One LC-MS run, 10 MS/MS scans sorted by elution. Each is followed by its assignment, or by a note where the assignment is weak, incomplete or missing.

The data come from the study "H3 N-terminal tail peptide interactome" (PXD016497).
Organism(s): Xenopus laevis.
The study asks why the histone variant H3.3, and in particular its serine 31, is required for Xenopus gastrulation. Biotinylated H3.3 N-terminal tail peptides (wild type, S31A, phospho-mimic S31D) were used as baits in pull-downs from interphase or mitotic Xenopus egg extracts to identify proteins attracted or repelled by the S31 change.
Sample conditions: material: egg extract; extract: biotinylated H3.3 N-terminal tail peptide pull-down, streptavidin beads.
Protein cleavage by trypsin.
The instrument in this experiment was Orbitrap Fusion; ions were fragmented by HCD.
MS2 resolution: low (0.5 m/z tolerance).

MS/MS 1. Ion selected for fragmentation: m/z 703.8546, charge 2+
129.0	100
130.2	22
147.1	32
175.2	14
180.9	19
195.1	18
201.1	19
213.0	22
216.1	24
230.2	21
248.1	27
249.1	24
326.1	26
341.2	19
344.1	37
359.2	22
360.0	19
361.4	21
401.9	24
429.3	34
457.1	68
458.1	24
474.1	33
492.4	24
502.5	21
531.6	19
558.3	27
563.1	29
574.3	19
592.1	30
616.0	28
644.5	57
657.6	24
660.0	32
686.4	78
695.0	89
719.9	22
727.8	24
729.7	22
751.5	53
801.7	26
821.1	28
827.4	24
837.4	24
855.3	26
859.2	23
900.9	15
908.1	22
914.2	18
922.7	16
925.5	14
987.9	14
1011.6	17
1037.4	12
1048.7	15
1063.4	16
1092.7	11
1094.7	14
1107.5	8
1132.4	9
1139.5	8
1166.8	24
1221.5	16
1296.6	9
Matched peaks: no assignments
Likeliest peptide: unidentified

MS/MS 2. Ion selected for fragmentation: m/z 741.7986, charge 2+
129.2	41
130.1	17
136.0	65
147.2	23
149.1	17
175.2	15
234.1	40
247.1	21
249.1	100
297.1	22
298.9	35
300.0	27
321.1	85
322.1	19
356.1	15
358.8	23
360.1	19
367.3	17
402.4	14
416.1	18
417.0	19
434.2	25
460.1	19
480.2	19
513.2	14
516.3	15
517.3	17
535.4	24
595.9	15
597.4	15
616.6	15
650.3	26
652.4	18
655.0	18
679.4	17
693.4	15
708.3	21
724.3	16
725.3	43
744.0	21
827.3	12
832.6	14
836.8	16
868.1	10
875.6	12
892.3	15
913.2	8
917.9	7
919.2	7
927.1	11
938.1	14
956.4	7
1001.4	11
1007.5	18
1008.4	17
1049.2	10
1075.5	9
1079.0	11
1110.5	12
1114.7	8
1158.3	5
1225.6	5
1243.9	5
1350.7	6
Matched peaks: no assignments
Likeliest peptide: unidentified

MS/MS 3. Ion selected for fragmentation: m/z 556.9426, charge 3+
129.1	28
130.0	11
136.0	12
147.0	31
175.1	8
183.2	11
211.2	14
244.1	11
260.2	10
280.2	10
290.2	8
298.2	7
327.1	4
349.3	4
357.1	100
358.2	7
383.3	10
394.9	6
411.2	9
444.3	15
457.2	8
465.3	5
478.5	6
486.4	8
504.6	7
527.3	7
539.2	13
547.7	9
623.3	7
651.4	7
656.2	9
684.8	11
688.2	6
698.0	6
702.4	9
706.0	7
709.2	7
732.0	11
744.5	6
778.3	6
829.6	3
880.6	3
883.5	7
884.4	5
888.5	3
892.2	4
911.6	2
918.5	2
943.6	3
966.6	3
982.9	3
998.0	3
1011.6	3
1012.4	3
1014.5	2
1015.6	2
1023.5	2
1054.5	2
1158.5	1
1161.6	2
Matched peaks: no assignments
Likeliest peptide: none found

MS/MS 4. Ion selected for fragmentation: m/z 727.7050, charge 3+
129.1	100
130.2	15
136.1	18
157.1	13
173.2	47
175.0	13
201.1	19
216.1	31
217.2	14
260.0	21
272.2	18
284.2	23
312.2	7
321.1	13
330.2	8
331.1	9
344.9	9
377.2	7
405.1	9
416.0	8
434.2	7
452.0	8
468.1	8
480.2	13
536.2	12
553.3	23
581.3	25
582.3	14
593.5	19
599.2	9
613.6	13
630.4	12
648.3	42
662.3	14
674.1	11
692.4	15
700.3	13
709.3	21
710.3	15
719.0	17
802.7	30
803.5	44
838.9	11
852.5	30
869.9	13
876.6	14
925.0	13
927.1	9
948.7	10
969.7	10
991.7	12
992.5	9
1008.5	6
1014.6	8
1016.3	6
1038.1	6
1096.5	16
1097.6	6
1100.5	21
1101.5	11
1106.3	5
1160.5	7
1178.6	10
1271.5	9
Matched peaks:
173.2  a2
201.1  b2
216.1  b4²⁺
312.2  b3-H2O
330.2  b3
331.1  y3
434.2  y8²⁺
648.3  y12²⁺
692.4  y6
852.5  b16²⁺
969.7  b18²⁺
Likeliest peptide: TVETKDGRVLSESSDVFSKP - 80%

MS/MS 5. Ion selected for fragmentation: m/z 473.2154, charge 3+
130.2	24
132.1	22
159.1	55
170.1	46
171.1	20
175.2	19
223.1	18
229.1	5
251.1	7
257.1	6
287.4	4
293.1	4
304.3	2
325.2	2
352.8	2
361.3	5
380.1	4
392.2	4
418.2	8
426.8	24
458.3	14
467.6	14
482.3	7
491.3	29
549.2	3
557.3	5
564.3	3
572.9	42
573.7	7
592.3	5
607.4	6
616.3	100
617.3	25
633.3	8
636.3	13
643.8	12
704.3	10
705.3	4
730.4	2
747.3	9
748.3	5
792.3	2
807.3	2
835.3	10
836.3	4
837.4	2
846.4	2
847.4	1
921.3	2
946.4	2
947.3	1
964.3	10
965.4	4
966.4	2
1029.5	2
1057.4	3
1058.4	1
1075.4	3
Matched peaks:
159.1  imm(W)
175.2  y1
304.3  y2
361.3  y5²⁺
418.2  y3
426.8  y6²⁺
467.6  parent-H2O³⁺
482.3  y7-H2O²⁺
491.3  y7²⁺
557.3  y4-NH3
572.9  y8²⁺
607.4  y9-H2O²⁺
616.3  y9²⁺
704.3  y5-NH3
705.3  y5-NH3 M+1
835.3  y6-NH3
836.3  y6-NH3 M+1
964.3  y7-NH3
965.4  y7-NH3 M+1
Likeliest peptide: WSYEMFRNER - 99%
Mods: none
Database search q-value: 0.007

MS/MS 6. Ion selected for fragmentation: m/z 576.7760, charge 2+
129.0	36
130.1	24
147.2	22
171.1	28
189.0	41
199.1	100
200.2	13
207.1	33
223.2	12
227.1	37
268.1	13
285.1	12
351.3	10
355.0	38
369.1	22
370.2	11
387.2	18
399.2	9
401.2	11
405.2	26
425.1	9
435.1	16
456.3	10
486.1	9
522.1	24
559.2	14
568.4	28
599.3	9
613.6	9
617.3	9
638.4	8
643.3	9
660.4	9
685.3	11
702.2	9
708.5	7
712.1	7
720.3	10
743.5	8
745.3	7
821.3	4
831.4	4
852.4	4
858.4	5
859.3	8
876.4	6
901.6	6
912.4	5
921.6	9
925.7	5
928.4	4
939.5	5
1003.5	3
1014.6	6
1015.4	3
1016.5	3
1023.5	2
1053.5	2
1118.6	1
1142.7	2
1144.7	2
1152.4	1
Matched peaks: no assignments
Likeliest peptide: no reliable match

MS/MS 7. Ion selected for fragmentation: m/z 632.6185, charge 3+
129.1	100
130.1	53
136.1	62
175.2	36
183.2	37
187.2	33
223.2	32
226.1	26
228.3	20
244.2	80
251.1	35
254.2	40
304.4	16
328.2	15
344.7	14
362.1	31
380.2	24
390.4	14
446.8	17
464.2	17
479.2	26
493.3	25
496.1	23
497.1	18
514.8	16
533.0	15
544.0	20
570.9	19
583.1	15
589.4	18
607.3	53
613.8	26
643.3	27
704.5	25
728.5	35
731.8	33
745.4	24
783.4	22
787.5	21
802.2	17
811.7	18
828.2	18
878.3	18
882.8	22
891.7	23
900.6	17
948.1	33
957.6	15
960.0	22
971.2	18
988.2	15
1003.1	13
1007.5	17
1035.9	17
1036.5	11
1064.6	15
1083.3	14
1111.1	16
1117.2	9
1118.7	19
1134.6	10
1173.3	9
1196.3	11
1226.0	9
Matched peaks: no assignments
Likeliest peptide: no confident match

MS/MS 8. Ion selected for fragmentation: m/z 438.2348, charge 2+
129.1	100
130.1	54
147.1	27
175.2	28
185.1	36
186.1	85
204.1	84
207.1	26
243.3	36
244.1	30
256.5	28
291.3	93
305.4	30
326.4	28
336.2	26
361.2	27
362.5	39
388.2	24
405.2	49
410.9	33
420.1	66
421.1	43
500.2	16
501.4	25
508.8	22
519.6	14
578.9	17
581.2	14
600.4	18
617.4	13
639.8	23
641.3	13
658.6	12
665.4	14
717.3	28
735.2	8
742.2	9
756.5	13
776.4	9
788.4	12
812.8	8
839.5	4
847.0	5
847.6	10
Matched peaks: no assignments
Likeliest peptide: no reliable match

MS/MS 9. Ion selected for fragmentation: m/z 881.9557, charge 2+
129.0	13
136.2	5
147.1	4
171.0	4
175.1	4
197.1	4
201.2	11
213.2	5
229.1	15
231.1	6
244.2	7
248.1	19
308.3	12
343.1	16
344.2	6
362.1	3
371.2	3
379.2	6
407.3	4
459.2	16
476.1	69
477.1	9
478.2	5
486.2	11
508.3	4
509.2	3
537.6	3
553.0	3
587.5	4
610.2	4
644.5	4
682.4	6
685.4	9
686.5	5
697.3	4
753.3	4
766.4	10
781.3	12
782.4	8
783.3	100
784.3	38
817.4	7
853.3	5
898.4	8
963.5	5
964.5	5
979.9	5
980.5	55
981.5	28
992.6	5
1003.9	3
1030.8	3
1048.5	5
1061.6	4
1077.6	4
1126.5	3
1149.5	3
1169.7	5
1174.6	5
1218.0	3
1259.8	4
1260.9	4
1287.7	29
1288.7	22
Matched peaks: no assignments
Likeliest peptide: unassigned

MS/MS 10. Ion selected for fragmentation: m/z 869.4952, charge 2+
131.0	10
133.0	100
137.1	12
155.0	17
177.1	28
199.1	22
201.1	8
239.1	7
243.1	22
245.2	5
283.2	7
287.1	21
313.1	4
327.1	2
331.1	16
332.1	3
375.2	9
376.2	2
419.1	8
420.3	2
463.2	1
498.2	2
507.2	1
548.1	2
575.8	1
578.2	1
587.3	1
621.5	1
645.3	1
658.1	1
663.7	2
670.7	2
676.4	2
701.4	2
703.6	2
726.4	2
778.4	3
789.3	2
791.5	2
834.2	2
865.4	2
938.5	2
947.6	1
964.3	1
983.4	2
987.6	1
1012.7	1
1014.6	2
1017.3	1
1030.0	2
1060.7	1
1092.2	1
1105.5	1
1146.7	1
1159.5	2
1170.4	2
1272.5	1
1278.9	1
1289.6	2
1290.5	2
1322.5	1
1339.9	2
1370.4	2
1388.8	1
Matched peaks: no assignments
Likeliest peptide: no peptide assigned